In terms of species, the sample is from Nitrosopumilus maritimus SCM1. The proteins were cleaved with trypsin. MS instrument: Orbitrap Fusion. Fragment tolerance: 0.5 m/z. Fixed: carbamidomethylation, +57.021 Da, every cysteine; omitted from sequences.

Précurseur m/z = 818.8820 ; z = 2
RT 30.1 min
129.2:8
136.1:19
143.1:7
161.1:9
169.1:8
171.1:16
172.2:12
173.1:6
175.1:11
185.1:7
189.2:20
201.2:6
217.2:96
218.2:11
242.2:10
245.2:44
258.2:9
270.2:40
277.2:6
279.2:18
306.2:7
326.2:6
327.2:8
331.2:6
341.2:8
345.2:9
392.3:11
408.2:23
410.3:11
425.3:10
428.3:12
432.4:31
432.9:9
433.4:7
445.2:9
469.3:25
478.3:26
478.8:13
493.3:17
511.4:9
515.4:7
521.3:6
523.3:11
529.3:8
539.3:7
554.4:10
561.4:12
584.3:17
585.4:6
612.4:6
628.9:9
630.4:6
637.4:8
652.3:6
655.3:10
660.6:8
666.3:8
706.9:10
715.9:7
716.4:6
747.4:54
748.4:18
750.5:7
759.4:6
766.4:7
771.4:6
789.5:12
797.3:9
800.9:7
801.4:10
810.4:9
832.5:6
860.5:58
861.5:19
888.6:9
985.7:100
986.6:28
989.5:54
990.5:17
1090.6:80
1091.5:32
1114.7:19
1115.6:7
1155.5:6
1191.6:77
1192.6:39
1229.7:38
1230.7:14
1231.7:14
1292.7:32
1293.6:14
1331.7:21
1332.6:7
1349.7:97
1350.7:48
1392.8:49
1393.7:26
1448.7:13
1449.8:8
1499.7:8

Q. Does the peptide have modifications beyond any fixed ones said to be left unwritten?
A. None.

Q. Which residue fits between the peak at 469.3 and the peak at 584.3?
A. Peak-to-peak difference 115.0; matches aspartate (D), residue mass 115.0.

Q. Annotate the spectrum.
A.
175.1 y1
306.2 y2
469.3 y3
584.3 y4
747.4 y5
860.5 y6
989.5 y7
1090.6 y8
1191.6 y9
1292.7 y10
1349.7 y11
1448.7 y12
189.2 b2
345.2 b4
1331.7 b12
715.9 y12-H2O^2+
766.4 y13-H2O^2+
171.1 b2-H2O
270.2 b3-H2O
327.2 b4-H2O
428.3 b5-H2O
529.3 b6-H2O
630.4 b7-H2O
759.4 b8-H2O
161.1 a2
136.1 imm. Y
585.4 y4 isotope
748.4 y5 isotope
861.5 y6 isotope
990.5 y7 isotope
1091.5 y8 isotope
1192.6 y9 isotope
1293.6 y10 isotope
1350.7 y11 isotope
1449.8 y12 isotope

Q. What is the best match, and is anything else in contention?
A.
1. STVGTTTEIYDYMR | 0.99

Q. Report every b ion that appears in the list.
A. b2, b4 and b12.